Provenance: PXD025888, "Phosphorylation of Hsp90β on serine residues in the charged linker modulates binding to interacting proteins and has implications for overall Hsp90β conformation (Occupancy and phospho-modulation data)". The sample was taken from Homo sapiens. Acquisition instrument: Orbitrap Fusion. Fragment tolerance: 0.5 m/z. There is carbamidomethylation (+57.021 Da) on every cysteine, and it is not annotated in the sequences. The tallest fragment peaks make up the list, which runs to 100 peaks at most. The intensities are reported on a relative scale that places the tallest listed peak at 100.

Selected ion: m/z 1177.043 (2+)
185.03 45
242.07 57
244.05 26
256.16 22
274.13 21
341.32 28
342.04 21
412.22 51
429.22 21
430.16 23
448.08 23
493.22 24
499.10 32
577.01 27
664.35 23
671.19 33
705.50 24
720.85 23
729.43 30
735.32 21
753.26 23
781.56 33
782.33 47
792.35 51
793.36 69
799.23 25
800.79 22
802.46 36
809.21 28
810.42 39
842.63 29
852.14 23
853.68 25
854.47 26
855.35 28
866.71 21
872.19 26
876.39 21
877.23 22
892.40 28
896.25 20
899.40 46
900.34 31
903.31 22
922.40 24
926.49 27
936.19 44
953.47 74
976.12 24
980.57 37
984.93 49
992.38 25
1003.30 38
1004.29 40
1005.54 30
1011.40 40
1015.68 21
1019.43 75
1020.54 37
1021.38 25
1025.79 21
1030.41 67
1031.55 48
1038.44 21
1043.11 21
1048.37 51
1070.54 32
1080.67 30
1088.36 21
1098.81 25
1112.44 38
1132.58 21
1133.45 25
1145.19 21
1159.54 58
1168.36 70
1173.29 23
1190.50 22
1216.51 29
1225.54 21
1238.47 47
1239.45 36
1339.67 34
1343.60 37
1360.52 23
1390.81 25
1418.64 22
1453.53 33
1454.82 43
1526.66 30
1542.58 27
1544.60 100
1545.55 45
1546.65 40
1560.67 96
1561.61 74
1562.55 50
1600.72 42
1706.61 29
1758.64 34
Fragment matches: 242.07 (y2), 244.05 (b3-H2O), 412.22 (y4), 430.16 (b5-H2O), 448.08 (b5), 499.10 (y5), 671.19 (y7), 735.32 (b8-H2O), 753.26 (b8), 799.23 (y8), 800.79 (y15^2), 892.40 (b17^2), 953.47 (y18^2), 1011.40 (y19^2), 1133.45 (y22^2 or y11-H2O), 1238.47 (y12), 1239.45 (y12 13C), 1339.67 (y13), 1453.53 (y14), 1600.72 (y15), 1758.64 (y17)
Ranked matches:
  SSSADFGTFNTSQSHQTASAVSK[+8.0142] (prob. 99%)
Modified residues: a heavy SILAC label on K23; Elemental formula: C91[13C]6H149N27[15N]2O39; Calculated monoisotopic mass: 2352.0709 Da; Explained intensity: 21%; Backbone bonds with an ion: 13 of 22; Protein match: Arf-GAP domain and FG repeat-containing protein 1 (AGFG1, P52594); Order not shown by the fragments: S1-A4, G7-T8, S12-H15, A20-V21, S22-K23